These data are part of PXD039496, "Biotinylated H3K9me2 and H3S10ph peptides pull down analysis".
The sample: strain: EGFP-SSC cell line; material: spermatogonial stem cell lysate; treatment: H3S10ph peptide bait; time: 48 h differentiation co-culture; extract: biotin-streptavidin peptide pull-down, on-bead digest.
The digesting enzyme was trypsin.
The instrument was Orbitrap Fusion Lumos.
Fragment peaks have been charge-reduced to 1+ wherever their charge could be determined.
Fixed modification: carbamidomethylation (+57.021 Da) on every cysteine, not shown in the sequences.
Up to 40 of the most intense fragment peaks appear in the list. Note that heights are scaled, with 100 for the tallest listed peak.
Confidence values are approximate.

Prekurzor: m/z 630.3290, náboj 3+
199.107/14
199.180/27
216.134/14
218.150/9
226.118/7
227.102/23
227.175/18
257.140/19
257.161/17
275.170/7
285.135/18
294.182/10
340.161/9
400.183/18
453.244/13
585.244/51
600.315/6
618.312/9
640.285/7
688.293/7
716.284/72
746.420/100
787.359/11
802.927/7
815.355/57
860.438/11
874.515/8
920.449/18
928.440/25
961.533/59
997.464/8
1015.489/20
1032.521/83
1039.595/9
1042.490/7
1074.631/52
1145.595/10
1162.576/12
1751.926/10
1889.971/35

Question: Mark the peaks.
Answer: 294.182 (y2 +FK); 746.420 (y6); 874.515 (y7 +K); 1074.631 (y9 +IS); 802.927 (y14++); 1751.926 (y15 +F); 285.135 (b2 +HF); 585.244 (b5 +GEN); 716.284 (b6 +M); 815.355 (b7 +V); 928.440 (b8 +I); 997.464 (b9-H2O); 257.140 (a2); 688.293 (a6); 787.359 (a7); 216.134 (internal-SK); 226.118 (internal-PQ); 340.161 (internal-PQN); 453.244 (internal-PQNL); 600.315 (internal-PQNLF)

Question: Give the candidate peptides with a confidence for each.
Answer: HFGENMVISKPQNLFK
Reliability: 99%
Other possibilities: none found